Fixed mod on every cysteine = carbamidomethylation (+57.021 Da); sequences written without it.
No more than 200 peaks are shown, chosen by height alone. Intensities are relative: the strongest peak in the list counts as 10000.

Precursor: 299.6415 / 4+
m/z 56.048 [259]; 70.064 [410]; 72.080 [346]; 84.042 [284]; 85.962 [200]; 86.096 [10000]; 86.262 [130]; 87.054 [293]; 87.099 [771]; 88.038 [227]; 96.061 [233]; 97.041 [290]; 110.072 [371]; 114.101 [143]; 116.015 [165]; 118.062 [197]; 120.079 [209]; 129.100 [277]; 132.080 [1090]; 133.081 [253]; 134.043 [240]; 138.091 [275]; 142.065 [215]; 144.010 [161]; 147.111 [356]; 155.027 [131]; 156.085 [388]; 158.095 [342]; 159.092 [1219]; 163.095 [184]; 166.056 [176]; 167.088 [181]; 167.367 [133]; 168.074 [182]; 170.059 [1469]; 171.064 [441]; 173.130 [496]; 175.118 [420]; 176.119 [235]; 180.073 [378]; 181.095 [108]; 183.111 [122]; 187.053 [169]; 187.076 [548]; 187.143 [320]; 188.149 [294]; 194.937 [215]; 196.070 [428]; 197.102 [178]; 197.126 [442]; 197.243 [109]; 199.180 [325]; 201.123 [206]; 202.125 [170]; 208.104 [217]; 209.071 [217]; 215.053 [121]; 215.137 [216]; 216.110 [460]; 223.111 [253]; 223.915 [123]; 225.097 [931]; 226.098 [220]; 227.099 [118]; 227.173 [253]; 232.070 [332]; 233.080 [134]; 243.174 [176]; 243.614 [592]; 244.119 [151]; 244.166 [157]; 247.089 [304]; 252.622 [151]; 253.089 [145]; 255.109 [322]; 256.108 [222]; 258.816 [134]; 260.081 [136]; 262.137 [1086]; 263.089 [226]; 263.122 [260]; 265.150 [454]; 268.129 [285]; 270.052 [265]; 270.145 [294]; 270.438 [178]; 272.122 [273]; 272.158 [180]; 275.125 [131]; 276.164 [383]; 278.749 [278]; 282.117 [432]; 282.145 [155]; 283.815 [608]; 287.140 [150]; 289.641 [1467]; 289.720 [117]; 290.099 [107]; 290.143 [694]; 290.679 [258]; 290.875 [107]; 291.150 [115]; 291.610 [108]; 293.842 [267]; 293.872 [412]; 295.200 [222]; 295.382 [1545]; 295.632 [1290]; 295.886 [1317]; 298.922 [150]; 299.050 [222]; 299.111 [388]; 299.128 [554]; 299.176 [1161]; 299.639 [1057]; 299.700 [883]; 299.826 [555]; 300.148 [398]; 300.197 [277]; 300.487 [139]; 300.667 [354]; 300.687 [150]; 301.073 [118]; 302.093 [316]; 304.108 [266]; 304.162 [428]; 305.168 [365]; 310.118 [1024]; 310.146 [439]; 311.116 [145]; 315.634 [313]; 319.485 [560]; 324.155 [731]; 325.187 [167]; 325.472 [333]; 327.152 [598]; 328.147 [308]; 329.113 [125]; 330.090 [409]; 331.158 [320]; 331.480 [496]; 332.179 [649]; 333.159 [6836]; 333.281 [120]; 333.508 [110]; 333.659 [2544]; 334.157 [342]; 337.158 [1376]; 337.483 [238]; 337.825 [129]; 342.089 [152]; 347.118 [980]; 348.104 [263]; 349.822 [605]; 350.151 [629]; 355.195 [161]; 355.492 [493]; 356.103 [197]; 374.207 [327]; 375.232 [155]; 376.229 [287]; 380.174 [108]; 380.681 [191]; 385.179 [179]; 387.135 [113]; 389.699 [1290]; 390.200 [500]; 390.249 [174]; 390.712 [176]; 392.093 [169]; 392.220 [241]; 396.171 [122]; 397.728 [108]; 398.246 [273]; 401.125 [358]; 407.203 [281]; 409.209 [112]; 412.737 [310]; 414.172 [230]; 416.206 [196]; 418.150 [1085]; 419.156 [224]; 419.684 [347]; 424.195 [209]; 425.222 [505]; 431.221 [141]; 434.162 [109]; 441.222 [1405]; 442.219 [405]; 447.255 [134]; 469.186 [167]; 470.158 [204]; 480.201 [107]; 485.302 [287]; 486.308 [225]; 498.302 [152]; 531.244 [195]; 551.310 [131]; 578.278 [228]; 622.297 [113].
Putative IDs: {"WCALSHHER": "high"}
Precursor mass error: +1.4 ppm
Matched intensity: 48%
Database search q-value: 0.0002
Organism: Homo sapiens
Annotated peaks: 86.096 immonium L/I | 87.099 immonium L/I 13C | 110.072 immonium H | 158.095 y(1)-NH3+ | 159.092 immonium W | 173.130 int. LS-CO | 175.118 y(1)+ | 183.111 int. LS-H2O | 197.102 int. SH-CO | 201.123 int. LS | 225.097 int. SH | 226.098 int. SH 13C | 272.158 int. ALS | 275.125 int. HH | 283.815 y(7)+++ | 287.140 y(2)-NH3+ | 289.641 y(4)++ | 290.143 y(4)++ 13C | 295.382 parent-NH3++++ | 295.632 parent-NH3++++ 13C | 295.886 parent-NH3++++ 13C2 | 299.639 parent++++ | 304.162 y(2)+ | 324.155 y(5)-H2O++ | 333.159 y(5)++ | 333.659 y(5)++ 13C | 334.157 y(5)++ 13C2 | 337.158 y(8)+++ | 347.118 b(2)+ | 389.699 y(6)++ | 390.200 y(6)++ 13C | 416.206 y(7)-H2O++ | 418.150 b(3)+ | 419.156 b(3)+ 13C | 424.195 y(3)-NH3+ | 425.222 y(7)++ | 441.222 y(3)+ | 531.244 b(4)+ | 578.278 y(4)+

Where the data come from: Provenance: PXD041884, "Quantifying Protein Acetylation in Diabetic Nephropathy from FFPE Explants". Sampled organism(s): Homo sapiens. FFPE curls deparaffinized with heptane, proteins extracted with Qproteome FFPE kit plus sonication, urea tryptic digestion, Sep-Pak cleanup, acetyl-Lys immunoprecipitation; reversed-phase LC on Agilent 6550 Q-TOF, positive mode, data-dependent CID MS/MS for library, MS-only for quantitation. The sample: material: kidney explant tissue (formalin-fixed paraffin-embedded); clinical group: non-diabetic control. The digesting enzyme was trypsin. Tandem mass spectra were obtained on 6550 iFunnel Q-TOF LC/MS by means of CID fragmentation.